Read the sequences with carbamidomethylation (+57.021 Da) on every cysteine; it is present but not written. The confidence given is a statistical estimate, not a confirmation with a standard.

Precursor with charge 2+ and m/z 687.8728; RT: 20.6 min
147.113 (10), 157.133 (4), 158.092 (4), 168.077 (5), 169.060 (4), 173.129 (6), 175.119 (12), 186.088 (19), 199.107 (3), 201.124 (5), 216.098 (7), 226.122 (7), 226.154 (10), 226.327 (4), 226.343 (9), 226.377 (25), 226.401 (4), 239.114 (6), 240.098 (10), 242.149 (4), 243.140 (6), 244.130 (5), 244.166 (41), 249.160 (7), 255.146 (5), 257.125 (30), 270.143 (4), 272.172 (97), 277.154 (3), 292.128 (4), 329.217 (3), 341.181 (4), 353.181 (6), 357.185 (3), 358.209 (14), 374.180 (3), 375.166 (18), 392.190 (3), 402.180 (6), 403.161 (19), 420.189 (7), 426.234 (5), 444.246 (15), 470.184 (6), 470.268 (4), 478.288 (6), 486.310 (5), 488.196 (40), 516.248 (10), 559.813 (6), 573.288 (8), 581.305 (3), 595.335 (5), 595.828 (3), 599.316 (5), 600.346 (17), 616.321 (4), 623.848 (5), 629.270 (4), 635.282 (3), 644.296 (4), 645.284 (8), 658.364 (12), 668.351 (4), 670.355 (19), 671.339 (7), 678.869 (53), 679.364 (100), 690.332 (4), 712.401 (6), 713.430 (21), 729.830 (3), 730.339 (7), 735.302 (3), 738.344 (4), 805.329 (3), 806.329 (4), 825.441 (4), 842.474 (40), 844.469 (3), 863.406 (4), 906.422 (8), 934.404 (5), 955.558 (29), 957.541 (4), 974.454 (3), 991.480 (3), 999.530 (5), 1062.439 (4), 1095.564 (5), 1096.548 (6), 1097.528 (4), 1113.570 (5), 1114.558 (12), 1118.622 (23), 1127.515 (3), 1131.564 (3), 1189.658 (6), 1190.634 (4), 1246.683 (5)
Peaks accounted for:
y1	147.113
a2	158.092
b2-H2O	168.077
b2-NH3	169.060
b2	186.088
y2-H2O	226.154
b3-H2O	239.114
b3-NH3	240.098
y2	244.166
int YL-CO	249.160
b3	257.125
int YL	277.154
int GAY	292.128
y3-NH3	341.181
y3	358.209
b4-H2O	402.180
b4-NH3	403.161
b4	420.189
y8 2+	478.288
y4	486.310
b5-NH3	516.248
y9 2+	559.813
y10 2+	595.335
y5	600.346
y11 2+	623.848
b6-NH3	645.284
precursor-H2O 2+	678.869
precursor-NH3 2+	679.364
y6	713.430
y7-NH3	825.441
y7	842.474
y8	955.558
b9-H2O	999.530
b10-H2O	1113.570
b10-NH3	1114.558
y9	1118.622
y10	1189.658
y11	1246.683
Leading candidate: QGAYLEINKNPK [0.99]
Modified residues: none
Chemical formula: C61H99N17O19
Error: +0.5 ppm
Matched intensity: 54%
Cleavages seen: 11 of 11
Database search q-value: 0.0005
Measured neutral mass: 1373.731 Da
Residues whose order the peaks leave open: none

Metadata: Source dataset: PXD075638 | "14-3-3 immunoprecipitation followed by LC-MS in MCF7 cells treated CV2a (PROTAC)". Biological source: Homo sapiens. Pan-14-3-3 antibody immunoprecipitation from 1 mg lysate on protein A/G magnetic beads, on-bead trypsin digestion, C18 desalting; nanoLC C18 50 cm, 68 min gradient, Orbitrap Exploris 480, DDA HCD positive mode. Sample conditions: strain: MCF7; material: cells; extract: pan-14-3-3 immunoprecipitation. Proteolytic enzyme: trypsin. Acquisition: HCD on Orbitrap Exploris 480.